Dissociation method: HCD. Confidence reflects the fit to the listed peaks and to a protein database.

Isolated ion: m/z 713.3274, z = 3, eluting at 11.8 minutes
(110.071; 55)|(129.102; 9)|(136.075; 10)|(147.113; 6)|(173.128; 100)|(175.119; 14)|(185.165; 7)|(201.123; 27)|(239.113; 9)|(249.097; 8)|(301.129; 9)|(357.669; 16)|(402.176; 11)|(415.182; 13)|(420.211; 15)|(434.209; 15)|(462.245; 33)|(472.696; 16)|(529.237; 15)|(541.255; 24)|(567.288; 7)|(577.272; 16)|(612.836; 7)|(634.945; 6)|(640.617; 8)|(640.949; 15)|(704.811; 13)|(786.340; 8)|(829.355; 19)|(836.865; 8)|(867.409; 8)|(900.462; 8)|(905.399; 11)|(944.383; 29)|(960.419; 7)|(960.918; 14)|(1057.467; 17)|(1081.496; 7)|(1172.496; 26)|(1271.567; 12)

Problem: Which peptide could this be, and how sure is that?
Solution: SIQHTYHVDIN(+0.98)DHDWTR
Confidence: 99%
Could also be: n/a

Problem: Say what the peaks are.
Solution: 110.071 -> Imm-H; 136.075 -> Imm-Y; 173.128 -> a2; 175.119 -> y1; 201.123 -> b2; 239.113 -> int. HT; 301.129 -> int. YH; 357.669 -> y5^2+; 402.176 -> int. HTY; 415.182 -> y6^2+; 434.209 -> b7^2+; 462.245 -> y3; 472.696 -> y7^2+; 529.237 -> y8^2+; 541.255 -> b9^2+; 567.288 -> b5; 577.272 -> y4; 704.811 -> y11^2+; 786.340 -> y12^2+; 829.355 -> y6; 836.865 -> y13^2+; 867.409 -> b7; 905.399 -> y14^2+; 944.383 -> y7; 960.419 -> y15-H2O^2+; 960.918 -> y15-NH3^2+; 1057.467 -> y8; 1081.496 -> b9; 1172.496 -> y9; 1271.567 -> y10

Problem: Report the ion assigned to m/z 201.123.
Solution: That peak, m/z 201.123, is b2: the first 2 residues (SI), charge 1+.

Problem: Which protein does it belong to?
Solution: Semenogelin-2 (SEMG2, Q02383), residues 64 to 80.